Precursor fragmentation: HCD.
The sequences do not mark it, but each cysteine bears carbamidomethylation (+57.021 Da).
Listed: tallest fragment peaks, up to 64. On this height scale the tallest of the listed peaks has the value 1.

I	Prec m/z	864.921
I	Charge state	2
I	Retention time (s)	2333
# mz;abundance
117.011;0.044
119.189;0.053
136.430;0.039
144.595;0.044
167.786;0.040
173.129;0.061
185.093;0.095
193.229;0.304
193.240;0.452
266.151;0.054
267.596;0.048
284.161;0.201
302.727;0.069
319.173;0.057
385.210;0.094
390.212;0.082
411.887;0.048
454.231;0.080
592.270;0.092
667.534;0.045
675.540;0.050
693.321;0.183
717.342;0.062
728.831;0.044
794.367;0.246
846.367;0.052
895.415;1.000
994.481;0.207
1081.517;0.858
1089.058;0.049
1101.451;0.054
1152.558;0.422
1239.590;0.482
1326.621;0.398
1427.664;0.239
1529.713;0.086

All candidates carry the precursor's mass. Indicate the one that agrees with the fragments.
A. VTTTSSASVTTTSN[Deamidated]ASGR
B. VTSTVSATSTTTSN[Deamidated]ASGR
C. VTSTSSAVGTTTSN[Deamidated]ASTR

A, VTTTSSASVTTTSN[Deamidated]ASGR. Matches (b and y ions) = 12 for A, 6 for B and 0 for C.

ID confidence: 0.99
Fragment annotation:
173.129  a2+
284.161  b3-H2O+
319.173  y3+
385.210  b4-H2O+
390.212  y4+
592.270  y6+
693.321  y7+
717.342  b8-H2O+
794.367  y8+
895.415  y9+
994.481  y10+
1081.517  y11+
1152.558  y12+
1239.590  y13+
1326.621  y14+
1427.664  y15+